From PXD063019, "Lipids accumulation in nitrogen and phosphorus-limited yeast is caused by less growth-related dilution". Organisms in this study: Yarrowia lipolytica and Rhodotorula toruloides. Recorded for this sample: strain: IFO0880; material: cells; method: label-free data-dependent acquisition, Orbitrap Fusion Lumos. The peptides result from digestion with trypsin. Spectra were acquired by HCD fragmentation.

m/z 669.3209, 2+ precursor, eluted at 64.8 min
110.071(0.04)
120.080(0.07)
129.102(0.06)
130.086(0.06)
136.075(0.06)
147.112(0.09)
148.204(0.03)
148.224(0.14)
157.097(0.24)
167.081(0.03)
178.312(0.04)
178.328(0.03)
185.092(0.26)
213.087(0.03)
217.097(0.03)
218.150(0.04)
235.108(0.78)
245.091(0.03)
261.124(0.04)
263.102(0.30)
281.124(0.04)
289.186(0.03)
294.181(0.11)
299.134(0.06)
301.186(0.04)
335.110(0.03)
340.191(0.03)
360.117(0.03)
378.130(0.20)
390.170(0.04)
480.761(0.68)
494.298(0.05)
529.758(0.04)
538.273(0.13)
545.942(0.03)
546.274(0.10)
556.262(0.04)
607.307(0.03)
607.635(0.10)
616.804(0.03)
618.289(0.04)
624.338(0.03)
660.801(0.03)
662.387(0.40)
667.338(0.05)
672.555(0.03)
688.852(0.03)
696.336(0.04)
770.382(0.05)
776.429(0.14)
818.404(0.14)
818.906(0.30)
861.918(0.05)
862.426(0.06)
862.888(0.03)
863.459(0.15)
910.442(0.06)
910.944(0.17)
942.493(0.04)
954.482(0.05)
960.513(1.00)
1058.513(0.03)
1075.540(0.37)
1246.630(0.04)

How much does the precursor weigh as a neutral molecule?
Applying (m/z − 1.00728) × 2 yields 1336.627 Da.

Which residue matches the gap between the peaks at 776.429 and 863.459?
The separation is 87.030, consistent with serine (S) at residue mass 87.032.

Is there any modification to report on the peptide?
None to report.

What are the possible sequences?
DFDPSNPATVFK (prob. 99%)

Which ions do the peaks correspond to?
y9	960.513
a2	235.108
y9++	480.761
y6	662.387
y10	1075.540
b2	263.102
int. PS	185.092
int. PS-CO	157.097
b3	378.130
y8	863.459
y7	776.429
y10++	538.273
y2	294.181
y1	147.112
imm(F)	120.080
y1-H2O	129.102
int. PSN	299.134
y1-NH3	130.086
y4	494.298
int. PSN-H2O	281.124
y10-NH3++	529.758
y10-NH3	1058.513
int. PS-H2O	167.081
b2-H2O	245.091
b3-H2O	360.117
parent-NH3++	660.801
int. DP	213.087